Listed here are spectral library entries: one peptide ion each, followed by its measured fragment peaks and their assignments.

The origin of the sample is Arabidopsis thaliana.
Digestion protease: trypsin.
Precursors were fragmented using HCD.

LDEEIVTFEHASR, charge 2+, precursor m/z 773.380
m/z: 134.948 int: 1.4
m/z: 136.075 int: 5.1
m/z: 142.764 int: 1.6
m/z: 143.064 int: 1.6
m/z: 147.112 int: 4.0
m/z: 175.118 int: 3.9 assignment: y1
m/z: 178.219 int: 100.0
m/z: 178.239 int: 31.0
m/z: 178.261 int: 2.9
m/z: 183.113 int: 2.1
m/z: 199.181 int: 4.5
m/z: 201.124 int: 5.9 assignment: a2
m/z: 215.138 int: 2.7
m/z: 229.119 int: 9.4 assignment: b2
m/z: 241.084 int: 2.5 assignment: int EE-H2O
m/z: 245.077 int: 3.1 assignment: int DE
m/z: 259.092 int: 6.8 assignment: int EE
m/z: 291.495 int: 2.6
m/z: 306.421 int: 2.3
m/z: 315.128 int: 2.5
m/z: 354.166 int: 2.4
m/z: 356.110 int: 2.4 assignment: int DEE-H2O
m/z: 358.160 int: 4.8 assignment: b3
m/z: 374.119 int: 7.7 assignment: int DEE
m/z: 459.205 int: 2.2
m/z: 469.191 int: 2.9 assignment: b4-H2O
m/z: 470.248 int: 7.7 assignment: y4
m/z: 471.245 int: 2.7 assignment: int EEIV
m/z: 480.503 int: 2.3
m/z: 487.204 int: 11.8 assignment: b4
m/z: 599.294 int: 6.2 assignment: y5
m/z: 746.360 int: 9.7 assignment: y6
m/z: 847.404 int: 26.0 assignment: y7
m/z: 870.396 int: 2.5
m/z: 929.467 int: 2.6 assignment: b8-H2O
m/z: 946.475 int: 33.7 assignment: y8
m/z: 1059.554 int: 11.6 assignment: y9
m/z: 1188.622 int: 4.2 assignment: y10
Estimated confidence: 99%

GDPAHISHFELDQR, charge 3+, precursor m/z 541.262
m/z: 136.076 int: 11.6
m/z: 147.076 int: 9.1
m/z: 147.112 int: 17.3
m/z: 167.092 int: 9.4
m/z: 175.119 int: 10.6 assignment: y1
m/z: 177.102 int: 21.5
m/z: 178.217 int: 100.0
m/z: 178.237 int: 70.9
m/z: 189.087 int: 11.5
m/z: 195.087 int: 17.3
m/z: 200.103 int: 9.0
m/z: 201.123 int: 10.4
m/z: 209.103 int: 19.0
m/z: 217.081 int: 15.0
m/z: 223.155 int: 11.0
m/z: 240.135 int: 9.6
m/z: 251.150 int: 11.0
m/z: 257.162 int: 8.6
m/z: 258.145 int: 24.6
m/z: 275.171 int: 13.4
m/z: 294.155 int: 9.7
m/z: 303.178 int: 75.7 assignment: y2
m/z: 306.155 int: 8.9 assignment: int PAH
m/z: 312.119 int: 8.8
m/z: 346.125 int: 12.2
m/z: 346.208 int: 28.9
m/z: 371.183 int: 8.9
m/z: 373.685 int: 11.2
m/z: 399.179 int: 19.2
m/z: 423.200 int: 8.7
m/z: 457.240 int: 15.4
m/z: 470.250 int: 16.1
m/z: 475.251 int: 32.6
m/z: 487.226 int: 24.1
m/z: 498.247 int: 20.4
m/z: 501.220 int: 12.8
m/z: 531.288 int: 13.2 assignment: y4
m/z: 570.270 int: 8.9
m/z: 572.792 int: 9.0 assignment: y9++
m/z: 586.282 int: 9.2
m/z: 599.293 int: 13.6
m/z: 604.294 int: 29.5
m/z: 609.276 int: 8.6
m/z: 627.289 int: 44.5
m/z: 641.321 int: 12.7 assignment: y10++
m/z: 650.291 int: 15.2
m/z: 653.305 int: 9.1
m/z: 660.335 int: 22.1 assignment: y5
m/z: 691.326 int: 45.7
m/z: 693.330 int: 16.3
m/z: 694.325 int: 12.4
m/z: 721.327 int: 18.7
m/z: 746.358 int: 19.7
m/z: 774.356 int: 38.9
m/z: 778.358 int: 62.4
m/z: 791.354 int: 23.4
m/z: 807.400 int: 27.3 assignment: y6
m/z: 834.406 int: 8.4
m/z: 845.393 int: 8.5
m/z: 849.408 int: 9.2
m/z: 905.400 int: 11.3
m/z: 944.456 int: 11.5 assignment: y7
m/z: 1031.491 int: 39.8 assignment: y8
m/z: 1144.586 int: 9.6 assignment: y9
Estimated confidence: 99%

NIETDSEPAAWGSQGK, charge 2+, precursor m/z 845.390
m/z: 140.105 int: 2.7
m/z: 147.112 int: 2.8 assignment: y1
m/z: 148.805 int: 10.4
m/z: 178.212 int: 19.3
m/z: 178.232 int: 100.0
m/z: 185.061 int: 3.1
m/z: 199.180 int: 31.4
m/z: 200.139 int: 28.8 assignment: a2
m/z: 204.133 int: 2.9 assignment: y2
m/z: 204.516 int: 3.0
m/z: 209.218 int: 3.0
m/z: 217.082 int: 4.7
m/z: 227.175 int: 5.1
m/z: 228.134 int: 10.5 assignment: b2
m/z: 235.064 int: 3.2
m/z: 240.136 int: 4.9 assignment: int PAA
m/z: 266.426 int: 3.1
m/z: 275.171 int: 3.2
m/z: 298.142 int: 3.4 assignment: int EPA
m/z: 315.170 int: 4.2 assignment: y3-NH3
m/z: 332.195 int: 3.9 assignment: y3
m/z: 346.125 int: 5.0 assignment: int ETD
m/z: 357.178 int: 4.5 assignment: b3
m/z: 378.185 int: 3.5
m/z: 461.236 int: 8.1
m/z: 476.248 int: 13.0 assignment: y5
m/z: 576.265 int: 5.4
m/z: 626.286 int: 4.2
m/z: 662.323 int: 12.2 assignment: y6
m/z: 733.361 int: 5.3 assignment: y7
m/z: 804.387 int: 6.8 assignment: y8
m/z: 833.190 int: 4.4
m/z: 901.452 int: 26.4 assignment: y9
m/z: 934.401 int: 4.2
m/z: 1030.492 int: 5.0 assignment: y10
m/z: 1149.488 int: 26.3
m/z: 1232.566 int: 4.5 assignment: y12
Estimated confidence: 99%

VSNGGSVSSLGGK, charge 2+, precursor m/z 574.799
m/z: 110.071 int: 10.9
m/z: 115.050 int: 3.7 assignment: int GG
m/z: 129.102 int: 19.0 assignment: y1-H2O
m/z: 130.086 int: 5.1 assignment: y1-NH3
m/z: 141.102 int: 3.8
m/z: 147.112 int: 12.5 assignment: y1
m/z: 157.134 int: 3.5
m/z: 159.113 int: 20.1 assignment: a2
m/z: 169.098 int: 2.8 assignment: b2-H2O
m/z: 172.072 int: 4.9 assignment: int NG
m/z: 175.119 int: 6.2
m/z: 178.202 int: 3.2
m/z: 178.217 int: 100.0
m/z: 178.237 int: 78.1
m/z: 178.250 int: 4.3
m/z: 184.072 int: 3.3 assignment: int SN-H2O
m/z: 185.128 int: 3.2
m/z: 187.107 int: 19.7 assignment: b2
m/z: 201.124 int: 3.2 assignment: int SL
m/z: 202.082 int: 8.4 assignment: int SN
m/z: 204.134 int: 5.7 assignment: y2
m/z: 225.099 int: 5.8
m/z: 226.117 int: 3.6
m/z: 228.136 int: 3.0 assignment: int LGG
m/z: 235.082 int: 3.0
m/z: 236.916 int: 3.7
m/z: 244.166 int: 6.5
m/z: 253.093 int: 12.1
m/z: 256.127 int: 3.2
m/z: 258.143 int: 3.7 assignment: int SLG
m/z: 259.104 int: 4.0 assignment: int SNG
m/z: 260.197 int: 4.7
m/z: 261.155 int: 22.9 assignment: y3
m/z: 263.106 int: 6.4
m/z: 271.103 int: 7.0
m/z: 275.169 int: 3.3
m/z: 281.090 int: 2.9
m/z: 299.100 int: 5.6
m/z: 315.171 int: 3.3
m/z: 324.132 int: 3.3
m/z: 340.122 int: 3.0
m/z: 368.121 int: 3.5
m/z: 374.240 int: 11.9 assignment: y4
m/z: 439.196 int: 3.5
m/z: 461.271 int: 15.3 assignment: y5
m/z: 493.626 int: 2.9
m/z: 542.298 int: 6.2
m/z: 548.304 int: 44.8 assignment: y6
m/z: 647.372 int: 14.2 assignment: y7
m/z: 654.316 int: 3.2
m/z: 661.879 int: 3.4
m/z: 676.386 int: 6.4
m/z: 691.363 int: 5.6
m/z: 719.381 int: 11.5
m/z: 734.404 int: 17.6 assignment: y8
m/z: 790.422 int: 6.2
m/z: 791.425 int: 18.4 assignment: y9
m/z: 848.447 int: 37.1 assignment: y10
m/z: 858.430 int: 7.2
m/z: 945.466 int: 4.9 assignment: b11
m/z: 962.490 int: 19.5 assignment: y11
m/z: 1031.508 int: 3.7 assignment: y12-H2O
m/z: 1032.493 int: 9.6 assignment: y12-NH3
m/z: 1049.524 int: 17.0 assignment: y12
Estimated confidence: 99%